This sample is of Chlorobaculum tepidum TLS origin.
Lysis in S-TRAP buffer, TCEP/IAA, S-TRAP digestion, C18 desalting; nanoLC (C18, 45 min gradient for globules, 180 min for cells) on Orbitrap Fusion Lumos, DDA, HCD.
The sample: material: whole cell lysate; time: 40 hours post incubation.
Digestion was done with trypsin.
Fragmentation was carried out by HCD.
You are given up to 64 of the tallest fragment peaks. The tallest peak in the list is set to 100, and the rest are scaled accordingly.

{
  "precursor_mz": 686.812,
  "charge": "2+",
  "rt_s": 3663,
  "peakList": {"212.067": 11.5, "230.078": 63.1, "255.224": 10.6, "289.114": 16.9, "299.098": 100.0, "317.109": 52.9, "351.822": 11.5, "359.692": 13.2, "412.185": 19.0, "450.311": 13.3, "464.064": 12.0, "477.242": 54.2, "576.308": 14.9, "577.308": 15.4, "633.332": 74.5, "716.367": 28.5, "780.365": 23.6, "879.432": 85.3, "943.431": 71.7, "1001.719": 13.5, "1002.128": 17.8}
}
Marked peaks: 299.10 = b3-H2O; 879.43 = y8-CH4SO; 633.33 = y6; 943.43 = y8; 230.08 = b2; 477.24 = y4; 317.11 = b3; 716.37 = y7-CH4SO; 780.37 = y7; 412.19 = b4-H2O; 289.11 = a3; 576.31 = y5; 212.07 = b2-H2O
Top hit: DNSIYM(ox)GVSSQR
Confidence in the match: 0.99
Close rivals: nothing close
Modifications: oxidation on M6; Elemental formula: C55H89N17O22S; Monoisotopic mass: 1371.6089 Da; Explained intensity: 85%; Protein: Biopolymer transporter ExbD (CT1585, Q8KC41); Residues: 67-78; Protein's organism: Chlorobaculum tepidum; Neutral mass: 1371.609 Da; Residues whose order the peaks leave open: D1-N2, S9-R12